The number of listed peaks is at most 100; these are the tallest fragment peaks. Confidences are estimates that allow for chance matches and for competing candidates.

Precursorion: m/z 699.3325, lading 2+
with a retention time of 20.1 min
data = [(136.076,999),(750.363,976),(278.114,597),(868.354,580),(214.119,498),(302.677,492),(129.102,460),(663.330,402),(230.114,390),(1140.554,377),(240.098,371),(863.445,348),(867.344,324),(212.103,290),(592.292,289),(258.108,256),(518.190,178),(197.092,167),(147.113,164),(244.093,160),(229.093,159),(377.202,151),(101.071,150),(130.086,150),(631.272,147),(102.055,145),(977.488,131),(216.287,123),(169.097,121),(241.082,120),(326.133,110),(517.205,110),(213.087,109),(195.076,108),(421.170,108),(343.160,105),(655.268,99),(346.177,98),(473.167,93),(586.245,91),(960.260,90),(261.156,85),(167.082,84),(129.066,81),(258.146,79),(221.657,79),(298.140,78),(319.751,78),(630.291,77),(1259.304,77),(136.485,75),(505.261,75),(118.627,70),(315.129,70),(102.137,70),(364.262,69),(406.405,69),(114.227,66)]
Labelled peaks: y1 +K = 147.113; y3 +TE = 377.202; y5 +GA = 505.261; y6 +S = 592.292; y7 +A = 663.330; y8 +S = 750.363; y9 +I = 863.445; y10 +N = 977.488; y11 +Y = 1140.554; b2 +QE = 258.108; b3 +Y = 421.170; y1-H2O = 129.102; y1-NH3 = 130.086; y2-H2O = 258.146; b2-H2O = 240.098; b2-NH3 = 241.082; b4-H2O = 517.205; b4-NH3 = 518.190; b5-H2O = 630.291; b5-NH3 = 631.272; a1 = 101.071; a2 = 230.114; internal GA = 129.066; internal YN = 278.114; immonium E = 102.055; immonium Y = 136.076
Peptide candidates:
* QEYNISASGATEK (99%)
Mods: none | Chemical formula: C58H92N16O24 | Theoretical neutral mass: 1396.6470 Da | Precursor error: +2.4 ppm | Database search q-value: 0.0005 | Precursor neutral mass: 1396.650 Da

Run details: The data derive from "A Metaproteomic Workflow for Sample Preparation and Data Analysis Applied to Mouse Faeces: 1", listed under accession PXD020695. Experimental condition: organism: mouse gut metagenome; material: faeces. Proteins were digested with trypsin. The peptide ions were fragmented by HCD; the mass spectrometer was Q Exactive HF.